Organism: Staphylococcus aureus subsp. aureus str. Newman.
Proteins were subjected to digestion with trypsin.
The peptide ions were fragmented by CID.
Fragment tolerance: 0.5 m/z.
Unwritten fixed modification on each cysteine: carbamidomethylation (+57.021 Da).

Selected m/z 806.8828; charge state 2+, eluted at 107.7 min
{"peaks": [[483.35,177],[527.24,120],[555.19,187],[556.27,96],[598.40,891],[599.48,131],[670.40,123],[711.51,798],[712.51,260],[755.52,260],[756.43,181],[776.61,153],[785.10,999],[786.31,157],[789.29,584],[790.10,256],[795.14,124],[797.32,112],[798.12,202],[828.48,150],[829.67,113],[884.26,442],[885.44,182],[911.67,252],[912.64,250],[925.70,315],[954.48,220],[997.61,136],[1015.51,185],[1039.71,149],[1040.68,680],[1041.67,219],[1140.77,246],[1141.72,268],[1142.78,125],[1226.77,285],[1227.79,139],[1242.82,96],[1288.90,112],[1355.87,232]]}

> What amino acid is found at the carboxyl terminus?
K, lysine.

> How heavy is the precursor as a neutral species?
1611.751 Da, i.e. (m/z − 1.00728) × 2.

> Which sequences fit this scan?
EQEWDDVIDTNLK(+8.01)
Match confidence: 99%

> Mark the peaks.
{"483.35": "y4", "598.40": "y5", "599.48": "y5 M+1", "670.40": "b5-H2O", "711.51": "y6", "712.51": "y6 M+1", "798.12": "parent-H2O²⁺", "925.70": "y8", "997.61": "b8-H2O", "1015.51": "b8", "1040.68": "y9", "1041.67": "y9 M+1", "1226.77": "y10", "1227.79": "y10 M+1", "1355.87": "y11"}